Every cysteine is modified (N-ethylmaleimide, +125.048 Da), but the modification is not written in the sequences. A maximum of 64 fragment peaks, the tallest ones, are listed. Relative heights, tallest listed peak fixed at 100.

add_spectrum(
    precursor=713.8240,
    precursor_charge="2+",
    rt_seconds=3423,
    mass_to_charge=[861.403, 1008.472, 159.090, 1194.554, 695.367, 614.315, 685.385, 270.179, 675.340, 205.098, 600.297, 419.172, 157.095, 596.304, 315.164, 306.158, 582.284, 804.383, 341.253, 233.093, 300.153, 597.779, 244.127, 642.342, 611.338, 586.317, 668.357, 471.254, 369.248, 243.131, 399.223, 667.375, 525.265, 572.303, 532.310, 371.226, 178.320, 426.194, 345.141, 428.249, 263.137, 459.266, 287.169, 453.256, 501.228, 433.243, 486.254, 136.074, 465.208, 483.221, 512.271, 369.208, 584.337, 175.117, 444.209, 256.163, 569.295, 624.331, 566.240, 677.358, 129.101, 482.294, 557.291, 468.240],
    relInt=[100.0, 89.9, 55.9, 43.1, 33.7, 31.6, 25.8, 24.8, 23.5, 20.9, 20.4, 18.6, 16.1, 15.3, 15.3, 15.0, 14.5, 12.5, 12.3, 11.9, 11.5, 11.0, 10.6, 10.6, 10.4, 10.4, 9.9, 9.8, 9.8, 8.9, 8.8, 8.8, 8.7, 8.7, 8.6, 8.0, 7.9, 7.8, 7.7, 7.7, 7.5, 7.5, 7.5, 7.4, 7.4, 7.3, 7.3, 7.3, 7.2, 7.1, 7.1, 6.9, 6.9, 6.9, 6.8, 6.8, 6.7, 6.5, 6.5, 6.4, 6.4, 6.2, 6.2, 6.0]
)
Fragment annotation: y1 +R at 175.117; y4 +ANV at 459.266; y6 +SE at 675.340; y7 +E at 804.383; y8 +G at 861.403; y9 +F at 1008.472; y10 +W at 1194.554; y10++ at 597.779; b2 +TM at 233.093; b3 +W at 419.172; b4 +F at 566.240; a2 at 205.098; immonium W at 159.090
Call: TMWFGESEANVR
Estimated probability: 99%
Chemical formula: C62H91N17O20S
Theoretical neutral mass: 1425.6347 Da
Error: -0.9 ppm
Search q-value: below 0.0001
Measured neutral mass: 1425.633 Da
Termini: one end was not made by the enzyme

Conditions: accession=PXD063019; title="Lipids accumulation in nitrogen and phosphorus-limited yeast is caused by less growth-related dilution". The study covers Yarrowia lipolytica and Rhodotorula toruloides. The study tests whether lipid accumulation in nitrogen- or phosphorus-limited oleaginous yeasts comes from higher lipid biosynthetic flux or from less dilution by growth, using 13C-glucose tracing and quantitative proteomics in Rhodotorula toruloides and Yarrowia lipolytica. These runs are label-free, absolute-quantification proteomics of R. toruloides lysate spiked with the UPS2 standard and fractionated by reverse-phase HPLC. Cryomilled cells lysed in SDS, reduced, NEM-alkylated, methanol-chloroform precipitated, UPS2 spiked, LysC/trypsin digested, medium-pH reverse-phase fractionated into 24 fractions; label-free DDA on nLC-1200 with Orbitrap Fusion Lumos, 90-min gradient. Sample conditions: strain: IFO0880; material: cells; method: label-free data-dependent acquisition, Orbitrap Fusion Lumos. The digestion used trypsin. Fragmentation by HCD.